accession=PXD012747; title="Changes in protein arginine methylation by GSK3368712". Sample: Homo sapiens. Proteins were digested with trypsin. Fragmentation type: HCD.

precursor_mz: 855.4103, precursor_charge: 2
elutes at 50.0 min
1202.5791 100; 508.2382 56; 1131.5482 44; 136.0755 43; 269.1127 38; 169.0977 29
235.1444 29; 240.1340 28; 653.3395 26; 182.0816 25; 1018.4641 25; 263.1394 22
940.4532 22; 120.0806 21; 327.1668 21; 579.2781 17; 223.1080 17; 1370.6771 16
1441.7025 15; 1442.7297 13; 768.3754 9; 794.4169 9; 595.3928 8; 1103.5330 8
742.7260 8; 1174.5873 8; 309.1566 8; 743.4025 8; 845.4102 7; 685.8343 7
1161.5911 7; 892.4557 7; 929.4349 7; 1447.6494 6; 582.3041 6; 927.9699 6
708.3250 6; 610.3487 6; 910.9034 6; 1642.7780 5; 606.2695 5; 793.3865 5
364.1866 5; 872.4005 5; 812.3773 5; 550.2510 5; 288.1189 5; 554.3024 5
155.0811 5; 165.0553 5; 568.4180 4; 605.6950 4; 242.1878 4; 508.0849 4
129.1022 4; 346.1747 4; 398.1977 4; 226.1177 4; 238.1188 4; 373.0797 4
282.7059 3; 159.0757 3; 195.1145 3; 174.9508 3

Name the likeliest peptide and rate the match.
1. VYTADPYHALAPAASY 0.99

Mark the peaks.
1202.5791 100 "b11"; 508.2382 56 "y5"; 1131.5482 44 "b10"; 136.0755 43 "imm Y"; 269.1127 38 "y2"; 169.0977 29 "int. AP"
235.1444 29 "a2"; 240.1340 28 "int. APA"; 653.3395 26 "int. PYHALA"; 182.0816 25 "y1"; 1018.4641 25 "b9"; 263.1394 22 "b2"
940.4532 22 "?"; 120.0806 21 "?"; 327.1668 21 "int. PAAS"; 579.2781 17 "y6"; 223.1080 17 "?"; 1370.6771 16 "b13"
1441.7025 15 "b14"; 1442.7297 13 "?"; 768.3754 9 "?"; 794.4169 9 "?"; 595.3928 8 "?"; 1103.5330 8 "?"
742.7260 8 "?"; 1174.5873 8 "a11"; 309.1566 8 "?"; 743.4025 8 "?"; 845.4102 7 "?"; 685.8343 7 "b13++"
1161.5911 7 "?"; 892.4557 7 "?"; 929.4349 7 "?"; 1447.6494 6 "?"; 582.3041 6 "int. PYHAL"; 927.9699 6 "?"
708.3250 6 "?"; 610.3487 6 "?"; 910.9034 6 "?"; 1642.7780 5 "?"; 606.2695 5 "?"; 793.3865 5 "?"
364.1866 5 "b3"; 872.4005 5 "?"; 812.3773 5 "?"; 550.2510 5 "b5"; 288.1189 5 "int. TAD"; 554.3024 5 "?"
155.0811 5 "?"; 165.0553 5 "?"; 568.4180 4 "?"; 605.6950 4 "?"; 242.1878 4 "?"; 508.0849 4 "?"
129.1022 4 "?"; 346.1747 4 "b3-H2O"; 398.1977 4 "?"; 226.1177 4 "?"; 238.1188 4 "?"; 373.0797 4 "?"
282.7059 3 "?"; 159.0757 3 "int. AS"; 195.1145 3 "?"; 174.9508 3 "?"

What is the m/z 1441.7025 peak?
The ion b14 gives the peak at m/z 1441.7025; it corresponds to the first 14 residues (VYTADPYHALAPAA), charge 1+.

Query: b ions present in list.
b2, b3, b5, b9, b10, b11, b13 and b14.

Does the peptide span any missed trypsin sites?
No missed cleavages.